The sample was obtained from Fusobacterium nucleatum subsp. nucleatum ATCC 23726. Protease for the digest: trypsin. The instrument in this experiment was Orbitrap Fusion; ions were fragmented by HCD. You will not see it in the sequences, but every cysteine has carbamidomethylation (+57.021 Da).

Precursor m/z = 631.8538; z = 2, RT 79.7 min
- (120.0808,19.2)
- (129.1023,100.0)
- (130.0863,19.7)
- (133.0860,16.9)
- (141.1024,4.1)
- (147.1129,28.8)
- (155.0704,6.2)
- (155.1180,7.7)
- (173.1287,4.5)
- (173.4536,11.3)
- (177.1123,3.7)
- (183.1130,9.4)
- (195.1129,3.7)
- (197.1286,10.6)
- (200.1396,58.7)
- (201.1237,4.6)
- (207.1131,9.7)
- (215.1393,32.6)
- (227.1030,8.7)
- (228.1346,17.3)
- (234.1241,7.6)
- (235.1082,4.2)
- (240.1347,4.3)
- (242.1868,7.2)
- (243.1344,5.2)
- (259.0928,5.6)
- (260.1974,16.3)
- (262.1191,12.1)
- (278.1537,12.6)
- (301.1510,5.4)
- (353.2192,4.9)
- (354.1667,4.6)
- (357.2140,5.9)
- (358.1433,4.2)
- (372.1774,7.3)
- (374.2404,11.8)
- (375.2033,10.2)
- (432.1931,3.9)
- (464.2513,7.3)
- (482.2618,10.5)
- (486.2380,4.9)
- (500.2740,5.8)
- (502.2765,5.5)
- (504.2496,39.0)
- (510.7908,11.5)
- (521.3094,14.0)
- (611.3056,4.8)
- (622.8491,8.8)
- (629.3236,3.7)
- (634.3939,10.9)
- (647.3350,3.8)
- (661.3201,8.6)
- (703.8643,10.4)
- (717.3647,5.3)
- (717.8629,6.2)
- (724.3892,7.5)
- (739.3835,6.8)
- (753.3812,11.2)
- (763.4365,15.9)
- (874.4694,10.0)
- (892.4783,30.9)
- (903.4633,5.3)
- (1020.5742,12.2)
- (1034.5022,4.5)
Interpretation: ELKEELFNLK - 99%
Mods: none
Precursor error: +1.0 ppm
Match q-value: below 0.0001
Protein: Large ribosomal subunit protein uL29 (rpmC, Q8RIG3)
Residues: 20-29
Species: Fusobacterium nucleatum
Precursor neutral mass: 1261.693 Da
Labelled peaks: 147.1129 y1 | 260.1974 y2 | 374.2404 y3 | 521.3094 y4 | 634.3939 y5 | 763.4365 y6 | 892.4783 y7 | 1020.5742 y8 | 510.7908 y8++ | 243.1344 b2 | 500.2740 b4 | 129.1023 y1-H2O | 130.0863 y1-NH3 | 242.1868 y2-H2O | 357.2140 y3-NH3 | 874.4694 y7-H2O | 502.2765 y8-NH3++ | 353.2192 b3-H2O | 482.2618 b4-H2O | 611.3056 b5-H2O | 724.3892 b6-H2O | 215.1393 a2 | 622.8491 parent-H2O++ | 354.1667 internal EEL-H2O | 372.1774 internal EEL | 375.2033 internal LFN | 120.0808 F immonium
Another precursor seems to contribute: NIMSVNVPEMK (2+, m/z 631.32): 228.1346 b2 | 278.1537 y2 | 504.2496 y4 | 717.3647 y6 | 903.4633 y8 | 1034.5022 y9